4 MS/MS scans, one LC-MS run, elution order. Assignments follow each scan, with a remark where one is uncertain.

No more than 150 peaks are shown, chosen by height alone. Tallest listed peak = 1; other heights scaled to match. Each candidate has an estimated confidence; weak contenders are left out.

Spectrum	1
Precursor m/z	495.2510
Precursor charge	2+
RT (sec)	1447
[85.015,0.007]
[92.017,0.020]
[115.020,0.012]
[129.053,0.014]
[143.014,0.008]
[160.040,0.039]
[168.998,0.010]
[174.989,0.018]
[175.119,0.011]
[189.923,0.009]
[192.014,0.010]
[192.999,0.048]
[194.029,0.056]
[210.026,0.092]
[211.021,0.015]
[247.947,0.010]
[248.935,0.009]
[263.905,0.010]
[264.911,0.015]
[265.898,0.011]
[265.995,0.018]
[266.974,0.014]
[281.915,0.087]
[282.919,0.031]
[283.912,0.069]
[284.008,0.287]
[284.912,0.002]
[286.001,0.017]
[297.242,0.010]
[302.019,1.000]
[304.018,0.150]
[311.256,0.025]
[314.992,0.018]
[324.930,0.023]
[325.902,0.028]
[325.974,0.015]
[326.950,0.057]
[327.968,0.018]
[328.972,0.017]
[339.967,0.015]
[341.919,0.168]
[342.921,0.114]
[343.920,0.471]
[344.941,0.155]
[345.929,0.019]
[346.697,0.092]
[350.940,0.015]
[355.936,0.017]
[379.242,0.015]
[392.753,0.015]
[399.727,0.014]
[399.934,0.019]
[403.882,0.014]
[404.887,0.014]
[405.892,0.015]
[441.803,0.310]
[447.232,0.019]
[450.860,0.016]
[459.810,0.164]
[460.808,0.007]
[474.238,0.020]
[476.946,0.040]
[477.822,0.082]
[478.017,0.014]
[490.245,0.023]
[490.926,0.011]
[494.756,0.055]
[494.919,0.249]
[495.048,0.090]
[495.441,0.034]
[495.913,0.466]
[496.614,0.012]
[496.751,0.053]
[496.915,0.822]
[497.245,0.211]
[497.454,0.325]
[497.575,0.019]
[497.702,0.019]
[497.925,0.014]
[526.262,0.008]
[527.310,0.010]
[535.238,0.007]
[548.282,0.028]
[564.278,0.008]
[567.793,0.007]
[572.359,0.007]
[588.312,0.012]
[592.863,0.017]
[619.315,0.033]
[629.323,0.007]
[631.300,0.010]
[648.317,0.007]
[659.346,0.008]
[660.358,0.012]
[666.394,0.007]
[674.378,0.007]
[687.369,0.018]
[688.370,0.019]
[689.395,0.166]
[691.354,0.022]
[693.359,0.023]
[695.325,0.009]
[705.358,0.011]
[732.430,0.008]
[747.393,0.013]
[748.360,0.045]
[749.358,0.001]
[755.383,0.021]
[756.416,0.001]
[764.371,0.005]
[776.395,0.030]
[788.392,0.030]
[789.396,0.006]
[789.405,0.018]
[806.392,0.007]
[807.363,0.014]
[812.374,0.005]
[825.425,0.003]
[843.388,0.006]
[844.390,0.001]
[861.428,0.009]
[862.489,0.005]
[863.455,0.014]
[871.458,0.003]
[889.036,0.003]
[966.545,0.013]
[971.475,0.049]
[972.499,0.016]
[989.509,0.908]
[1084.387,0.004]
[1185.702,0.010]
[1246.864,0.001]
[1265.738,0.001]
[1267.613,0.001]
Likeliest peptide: QLEATGQSR (low)
Matched peaks: 175.12: y1, 447.23: y4, 548.28: y5, 619.32: y6, 748.36: y7, 749.36: y7 13C

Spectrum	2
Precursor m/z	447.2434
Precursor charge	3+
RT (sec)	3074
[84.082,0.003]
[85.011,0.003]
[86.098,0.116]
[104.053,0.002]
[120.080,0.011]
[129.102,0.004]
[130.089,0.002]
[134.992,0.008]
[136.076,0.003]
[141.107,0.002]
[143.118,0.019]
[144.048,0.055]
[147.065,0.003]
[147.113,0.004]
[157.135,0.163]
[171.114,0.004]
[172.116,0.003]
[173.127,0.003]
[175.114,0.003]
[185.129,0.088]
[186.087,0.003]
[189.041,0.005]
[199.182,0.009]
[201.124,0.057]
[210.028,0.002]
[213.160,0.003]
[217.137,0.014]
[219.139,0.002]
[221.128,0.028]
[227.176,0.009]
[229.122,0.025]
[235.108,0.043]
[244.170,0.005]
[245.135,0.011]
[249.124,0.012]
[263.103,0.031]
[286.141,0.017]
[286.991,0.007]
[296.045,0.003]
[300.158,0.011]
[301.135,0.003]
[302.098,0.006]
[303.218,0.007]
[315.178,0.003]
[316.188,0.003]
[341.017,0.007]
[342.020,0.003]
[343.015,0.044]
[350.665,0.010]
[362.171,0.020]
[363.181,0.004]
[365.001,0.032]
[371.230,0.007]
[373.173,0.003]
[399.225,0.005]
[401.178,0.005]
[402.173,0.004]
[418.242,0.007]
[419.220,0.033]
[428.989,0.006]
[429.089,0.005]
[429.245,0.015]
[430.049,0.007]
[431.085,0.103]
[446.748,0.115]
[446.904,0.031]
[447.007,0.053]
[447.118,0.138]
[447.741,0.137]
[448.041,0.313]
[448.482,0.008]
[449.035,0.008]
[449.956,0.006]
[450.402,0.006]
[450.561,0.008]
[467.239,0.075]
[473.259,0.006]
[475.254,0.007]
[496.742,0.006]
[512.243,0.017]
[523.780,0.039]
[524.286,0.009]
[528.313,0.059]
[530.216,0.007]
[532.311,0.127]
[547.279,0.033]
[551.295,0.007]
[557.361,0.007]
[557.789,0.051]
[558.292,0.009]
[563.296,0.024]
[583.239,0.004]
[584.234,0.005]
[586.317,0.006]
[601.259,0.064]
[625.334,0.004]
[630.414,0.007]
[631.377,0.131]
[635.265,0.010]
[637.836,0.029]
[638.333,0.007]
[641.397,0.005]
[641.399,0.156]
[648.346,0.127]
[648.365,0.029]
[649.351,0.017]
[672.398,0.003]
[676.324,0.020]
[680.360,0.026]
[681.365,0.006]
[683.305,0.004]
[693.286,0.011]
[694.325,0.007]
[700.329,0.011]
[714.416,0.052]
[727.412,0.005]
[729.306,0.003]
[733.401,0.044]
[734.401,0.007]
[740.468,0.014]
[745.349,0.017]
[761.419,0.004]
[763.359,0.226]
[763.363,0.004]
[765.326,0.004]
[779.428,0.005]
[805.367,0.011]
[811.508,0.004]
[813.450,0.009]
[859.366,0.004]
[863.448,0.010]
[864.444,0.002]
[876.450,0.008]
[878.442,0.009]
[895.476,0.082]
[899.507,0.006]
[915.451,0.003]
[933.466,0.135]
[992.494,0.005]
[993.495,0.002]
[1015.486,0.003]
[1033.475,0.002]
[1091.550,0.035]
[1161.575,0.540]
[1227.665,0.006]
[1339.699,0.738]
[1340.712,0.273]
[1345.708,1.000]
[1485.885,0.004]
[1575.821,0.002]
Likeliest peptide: unassigned

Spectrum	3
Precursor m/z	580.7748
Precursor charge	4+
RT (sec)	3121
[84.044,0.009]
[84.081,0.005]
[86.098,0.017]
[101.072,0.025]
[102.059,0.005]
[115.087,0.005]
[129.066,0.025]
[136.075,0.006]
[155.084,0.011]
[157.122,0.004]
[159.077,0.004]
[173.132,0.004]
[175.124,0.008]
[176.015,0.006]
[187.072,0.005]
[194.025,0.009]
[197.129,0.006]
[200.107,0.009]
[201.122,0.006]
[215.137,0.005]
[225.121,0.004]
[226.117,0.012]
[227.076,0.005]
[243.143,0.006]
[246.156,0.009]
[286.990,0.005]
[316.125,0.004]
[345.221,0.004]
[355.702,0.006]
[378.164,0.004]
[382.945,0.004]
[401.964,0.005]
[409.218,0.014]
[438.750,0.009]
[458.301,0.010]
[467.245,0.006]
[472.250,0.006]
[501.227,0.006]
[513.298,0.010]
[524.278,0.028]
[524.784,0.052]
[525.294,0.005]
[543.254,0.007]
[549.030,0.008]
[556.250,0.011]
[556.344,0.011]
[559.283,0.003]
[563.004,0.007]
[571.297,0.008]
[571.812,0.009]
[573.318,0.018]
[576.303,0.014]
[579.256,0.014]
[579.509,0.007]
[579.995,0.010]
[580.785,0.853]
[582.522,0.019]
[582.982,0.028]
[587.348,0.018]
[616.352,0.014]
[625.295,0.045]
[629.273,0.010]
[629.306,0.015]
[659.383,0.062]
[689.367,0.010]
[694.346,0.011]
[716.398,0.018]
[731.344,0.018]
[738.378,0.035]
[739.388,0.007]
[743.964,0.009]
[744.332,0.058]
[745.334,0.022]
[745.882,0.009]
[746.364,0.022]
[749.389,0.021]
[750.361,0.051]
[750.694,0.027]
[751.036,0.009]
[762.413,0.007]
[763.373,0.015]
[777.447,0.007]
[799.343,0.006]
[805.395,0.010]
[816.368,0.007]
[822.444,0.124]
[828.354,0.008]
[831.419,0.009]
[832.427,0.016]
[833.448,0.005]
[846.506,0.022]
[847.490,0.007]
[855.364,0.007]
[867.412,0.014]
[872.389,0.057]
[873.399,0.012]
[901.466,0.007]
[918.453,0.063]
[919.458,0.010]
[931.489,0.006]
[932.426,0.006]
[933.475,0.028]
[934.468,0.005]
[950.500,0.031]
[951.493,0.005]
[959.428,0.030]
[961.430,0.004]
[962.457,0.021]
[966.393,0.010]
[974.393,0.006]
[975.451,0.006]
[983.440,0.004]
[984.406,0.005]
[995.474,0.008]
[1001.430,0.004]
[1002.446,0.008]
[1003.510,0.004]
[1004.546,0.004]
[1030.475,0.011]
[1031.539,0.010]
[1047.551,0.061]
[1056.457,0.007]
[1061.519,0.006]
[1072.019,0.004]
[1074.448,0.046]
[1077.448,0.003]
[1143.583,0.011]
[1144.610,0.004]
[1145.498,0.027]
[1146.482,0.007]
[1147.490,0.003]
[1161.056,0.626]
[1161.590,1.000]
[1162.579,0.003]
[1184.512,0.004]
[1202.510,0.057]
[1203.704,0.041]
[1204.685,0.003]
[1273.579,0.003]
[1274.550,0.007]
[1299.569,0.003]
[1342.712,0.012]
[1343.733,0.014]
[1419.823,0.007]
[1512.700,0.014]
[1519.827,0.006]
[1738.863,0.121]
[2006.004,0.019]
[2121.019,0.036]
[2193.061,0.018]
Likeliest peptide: AGADSC[Carbamidomethyl]RPETLDPQYGLREGK (low); or AGADSC[Carbamidomethyl]RPDNLDPQYGLREGK via the M+1 peak (low)
Matched peaks, taking the likeliest candidate: 84.04: imm(E-H2O), 84.08: imm(K-NH3), 86.10: imm(L/I), 101.07: a2, 129.07: b2, 136.08: imm(Y), 467.25: y8-NH3(2+), 472.25: y4-NH3, 524.28: y9(2+), 659.38: y6, 731.34: y19(3+), 750.36: y20(3+), 750.69: y20(3+) 13C, 822.44: y7, 933.48: y8-NH3, 950.50: y8, 1047.55: y9, 2006.00: y17, 2121.02: y18

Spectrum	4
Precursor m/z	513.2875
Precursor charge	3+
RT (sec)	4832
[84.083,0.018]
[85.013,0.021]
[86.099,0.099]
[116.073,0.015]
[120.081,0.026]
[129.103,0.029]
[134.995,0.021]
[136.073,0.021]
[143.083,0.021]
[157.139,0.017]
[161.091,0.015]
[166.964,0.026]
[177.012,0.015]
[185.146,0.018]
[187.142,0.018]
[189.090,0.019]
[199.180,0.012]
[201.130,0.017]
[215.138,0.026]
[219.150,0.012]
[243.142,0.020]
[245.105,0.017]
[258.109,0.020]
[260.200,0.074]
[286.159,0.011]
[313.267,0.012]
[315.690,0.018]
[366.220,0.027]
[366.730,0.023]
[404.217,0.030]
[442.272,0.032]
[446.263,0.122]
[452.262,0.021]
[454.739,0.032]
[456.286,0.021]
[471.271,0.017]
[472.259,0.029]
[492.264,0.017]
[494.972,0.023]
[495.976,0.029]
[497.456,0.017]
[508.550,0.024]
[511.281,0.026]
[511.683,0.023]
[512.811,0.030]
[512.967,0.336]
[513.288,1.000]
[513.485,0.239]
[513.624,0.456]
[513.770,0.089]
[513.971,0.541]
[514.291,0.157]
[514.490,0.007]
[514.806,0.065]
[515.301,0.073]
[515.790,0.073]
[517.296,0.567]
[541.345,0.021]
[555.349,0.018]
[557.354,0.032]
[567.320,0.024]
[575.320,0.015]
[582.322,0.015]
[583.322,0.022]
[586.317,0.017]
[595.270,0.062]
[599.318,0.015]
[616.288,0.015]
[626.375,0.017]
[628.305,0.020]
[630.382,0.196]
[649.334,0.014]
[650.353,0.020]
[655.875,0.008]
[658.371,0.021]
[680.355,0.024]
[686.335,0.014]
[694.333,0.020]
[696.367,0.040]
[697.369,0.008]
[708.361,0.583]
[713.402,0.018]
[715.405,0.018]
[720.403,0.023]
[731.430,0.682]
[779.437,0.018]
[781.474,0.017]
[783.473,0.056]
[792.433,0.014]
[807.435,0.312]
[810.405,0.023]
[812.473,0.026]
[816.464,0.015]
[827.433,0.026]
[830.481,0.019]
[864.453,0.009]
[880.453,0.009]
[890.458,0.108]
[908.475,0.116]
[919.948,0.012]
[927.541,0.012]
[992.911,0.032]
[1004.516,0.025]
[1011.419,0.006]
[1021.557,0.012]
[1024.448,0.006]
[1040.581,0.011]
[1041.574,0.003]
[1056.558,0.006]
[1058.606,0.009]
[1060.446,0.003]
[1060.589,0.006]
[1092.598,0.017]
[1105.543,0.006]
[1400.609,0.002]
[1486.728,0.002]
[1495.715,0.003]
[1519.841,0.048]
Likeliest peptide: no peptide assigned

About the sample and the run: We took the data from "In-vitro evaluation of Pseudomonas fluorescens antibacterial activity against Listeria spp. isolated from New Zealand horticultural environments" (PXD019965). organism=Pseudomonas fluorescens. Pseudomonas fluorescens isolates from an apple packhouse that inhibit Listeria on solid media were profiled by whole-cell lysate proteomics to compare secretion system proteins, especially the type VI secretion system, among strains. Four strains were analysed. Experimental condition: material: cells; medium: BHI broth; time: 24 h growth; extract: whole-cell lysate, tryptic digest. Proteins were subjected to digestion with trypsin. Instrument for these spectra: TripleTOF 6600.